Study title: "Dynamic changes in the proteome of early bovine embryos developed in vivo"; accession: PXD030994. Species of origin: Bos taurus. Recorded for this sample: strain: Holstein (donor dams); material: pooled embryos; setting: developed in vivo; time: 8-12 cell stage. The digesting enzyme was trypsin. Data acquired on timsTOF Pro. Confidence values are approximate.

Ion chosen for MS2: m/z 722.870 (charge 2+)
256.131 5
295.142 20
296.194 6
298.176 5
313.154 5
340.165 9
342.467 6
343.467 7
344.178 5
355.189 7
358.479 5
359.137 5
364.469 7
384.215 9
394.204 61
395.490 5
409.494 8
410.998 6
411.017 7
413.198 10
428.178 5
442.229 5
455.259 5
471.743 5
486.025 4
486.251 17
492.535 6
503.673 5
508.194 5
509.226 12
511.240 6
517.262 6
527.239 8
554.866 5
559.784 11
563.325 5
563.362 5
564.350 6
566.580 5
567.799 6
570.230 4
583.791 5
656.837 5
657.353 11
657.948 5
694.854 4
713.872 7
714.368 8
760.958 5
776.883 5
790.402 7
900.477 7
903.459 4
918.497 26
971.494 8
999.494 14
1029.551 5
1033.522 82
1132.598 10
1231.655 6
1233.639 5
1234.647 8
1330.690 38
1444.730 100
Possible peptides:
#1 GGPTVDPEELFRK - near certain, 99%
Mods: none
Matched intensity: 57%
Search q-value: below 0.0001
Source protein: DnaJ homolog subfamily A member 3, mitochondrial (DNAJA3, A0AAA9U0R9)
Location: 176-188
Species: Bos taurus
Measured neutral mass: 1443.725 Da
Matched peaks: 295.142: b4-H2O | 298.176: internal PTV | 394.204: b5-H2O | 413.198: internal PTVD | 509.226: b6-H2O | 517.262: y8²⁺ | 527.239: b6 | 563.362: y4 | 656.837: y11-H2O²⁺ | 713.872: precursor-H2O²⁺ | 714.368: precursor-H2O²⁺ isotope | 918.497: y7 | 1033.522: y8 | 1132.598: y9 | 1233.639: y10 | 1330.690: y11 | 1444.730: precursor